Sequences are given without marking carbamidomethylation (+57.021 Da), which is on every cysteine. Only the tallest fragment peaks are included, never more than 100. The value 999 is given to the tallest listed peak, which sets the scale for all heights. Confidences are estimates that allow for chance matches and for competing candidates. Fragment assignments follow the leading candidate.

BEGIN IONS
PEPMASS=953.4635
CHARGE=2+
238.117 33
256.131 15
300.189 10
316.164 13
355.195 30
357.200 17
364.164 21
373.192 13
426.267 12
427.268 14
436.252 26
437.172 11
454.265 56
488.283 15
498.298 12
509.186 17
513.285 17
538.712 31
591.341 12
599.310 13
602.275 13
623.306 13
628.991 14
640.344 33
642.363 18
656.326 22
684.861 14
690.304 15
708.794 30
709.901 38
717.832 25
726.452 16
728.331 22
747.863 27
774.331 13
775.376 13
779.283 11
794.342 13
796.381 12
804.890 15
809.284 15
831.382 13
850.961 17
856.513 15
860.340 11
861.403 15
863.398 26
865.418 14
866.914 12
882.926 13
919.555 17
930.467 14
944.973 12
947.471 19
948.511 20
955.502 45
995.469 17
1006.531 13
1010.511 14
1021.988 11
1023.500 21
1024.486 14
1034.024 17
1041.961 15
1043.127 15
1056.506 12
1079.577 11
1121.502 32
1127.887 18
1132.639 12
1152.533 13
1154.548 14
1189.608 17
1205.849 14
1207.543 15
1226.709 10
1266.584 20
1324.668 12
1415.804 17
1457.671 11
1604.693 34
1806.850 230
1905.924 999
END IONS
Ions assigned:
1023.500  y8
1152.533  y9 +E
1266.584  y10 +N
1806.850  y15
355.195  b4
454.265  b5 +V
640.344  b6 +W
717.832  y11-H2O 2+
436.252  b5-H2O
865.418  b8-H2O
1905.924  precursor
Proposed sequence: VPGTVWNEIDDMQVFR, 0.90
Calculated mass: 1904.9091 Da
Mass error: +1.8 ppm
Intensity explained: 55%
Bonds covered: 6 of 15
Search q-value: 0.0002
Source protein: Disheveled-associated activator of morphogenesis 2 (DAAM2, Q86T65)
Residues: 618-633
Organism: Homo sapiens
Residues the ladder does not order: P2-T4, I9-R16

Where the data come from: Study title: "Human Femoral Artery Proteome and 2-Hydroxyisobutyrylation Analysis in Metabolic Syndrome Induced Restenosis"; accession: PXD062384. Taxon: Homo sapiens. Peptides were produced with trypsin as the protease. Spectrometer: timsTOF Pro. Processing: isotope clusters collapsed and converted to charge 1; other peaks left as measured.